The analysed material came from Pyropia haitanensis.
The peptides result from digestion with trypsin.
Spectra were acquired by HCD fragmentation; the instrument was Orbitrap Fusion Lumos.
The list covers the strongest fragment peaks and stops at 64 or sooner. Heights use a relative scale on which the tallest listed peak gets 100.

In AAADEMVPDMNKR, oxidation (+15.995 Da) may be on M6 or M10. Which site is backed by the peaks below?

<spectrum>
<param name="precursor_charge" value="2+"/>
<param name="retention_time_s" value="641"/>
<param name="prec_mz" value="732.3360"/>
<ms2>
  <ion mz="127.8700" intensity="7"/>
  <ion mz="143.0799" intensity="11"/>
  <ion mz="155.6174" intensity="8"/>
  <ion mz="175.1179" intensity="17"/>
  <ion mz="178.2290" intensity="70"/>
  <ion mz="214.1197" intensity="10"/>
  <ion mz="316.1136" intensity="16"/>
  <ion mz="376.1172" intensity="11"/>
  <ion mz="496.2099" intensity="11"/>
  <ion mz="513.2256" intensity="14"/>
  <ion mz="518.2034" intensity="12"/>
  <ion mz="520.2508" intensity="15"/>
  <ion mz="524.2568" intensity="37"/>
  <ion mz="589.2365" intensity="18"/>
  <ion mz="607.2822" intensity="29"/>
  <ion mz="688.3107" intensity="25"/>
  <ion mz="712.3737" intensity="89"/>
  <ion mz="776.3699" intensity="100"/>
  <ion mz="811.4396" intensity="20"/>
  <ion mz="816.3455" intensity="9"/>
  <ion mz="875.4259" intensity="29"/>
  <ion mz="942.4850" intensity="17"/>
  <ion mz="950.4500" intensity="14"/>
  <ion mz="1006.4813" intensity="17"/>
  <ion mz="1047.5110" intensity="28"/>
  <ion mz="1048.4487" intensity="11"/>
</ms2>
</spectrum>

Ion evidence (b6 at 589.2365, y6 at 776.3699 and y7 at 875.4259) fits M10, not M6. The modification is located at M10, i.e. AAADEMVPDM[Oxidation]NKR.

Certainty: confident
Fragment annotation:
- 776.3699: y6
- 712.3737: y6-CH4SO
- 875.4259: y7
- 688.3107: b7
- 811.4396: y7-CH4SO
- 589.2365: b6
- 175.1179: y1
- 1006.4813: y8
- 942.4850: y8-CH4SO
- 316.1136: int ADE
- 143.0799: b2
- 376.1172: int DEM
- 214.1197: b3